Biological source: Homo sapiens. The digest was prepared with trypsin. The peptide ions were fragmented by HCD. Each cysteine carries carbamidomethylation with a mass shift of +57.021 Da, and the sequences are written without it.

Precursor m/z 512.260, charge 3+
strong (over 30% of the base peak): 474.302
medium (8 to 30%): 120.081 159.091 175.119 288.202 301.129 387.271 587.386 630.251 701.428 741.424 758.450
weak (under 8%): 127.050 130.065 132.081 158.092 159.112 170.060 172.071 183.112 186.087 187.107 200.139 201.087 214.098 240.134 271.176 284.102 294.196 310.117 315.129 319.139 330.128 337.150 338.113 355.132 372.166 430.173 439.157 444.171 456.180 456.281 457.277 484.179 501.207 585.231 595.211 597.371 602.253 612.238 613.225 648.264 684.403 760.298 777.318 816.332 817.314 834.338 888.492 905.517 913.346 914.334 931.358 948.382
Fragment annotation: 175.12: y1; 288.20: y2; 387.27: y3; 474.30: y4; 587.39: y5; 294.20: y5^2; 701.43: y6; 758.45: y7; 905.52: y8; 301.13: b2; 372.17: b3; 501.21: b4; 630.25: b5; 777.32: b6; 834.34: b7; 948.38: b8; 158.09: y1-17; 271.18: y2-17; 457.28: y4-17; 684.40: y6-17; 741.42: y7-17; 888.49: y8-17; 284.10: b2-17; 484.18: b4-17; 612.24: b5-18; 613.23: b5-17; 760.30: b6-17; 816.33: b7-18; 817.31: b7-17; 931.36: b8-17; 602.25: a5; 159.11: int SV-28; 172.07: int GN; 186.09: int NA; 187.11: int SV; 201.09: int AE; 315.13: int NAE; 319.14: int FGN; 330.13: int AEE; 444.17: int NAEE; 120.08: imm F; 159.09: imm W
Putative peptide: WNAEEFGNISVLR 99%
PTMs: none | Calculated monoisotopic mass: 1533.7576 Da | Share of listed intensity explained: 88% | Backbone bonds with an ion: 11 of 12 | Source protein: Acetylcholine receptor subunit delta (CHRND, Q07001) | Organism: Homo sapiens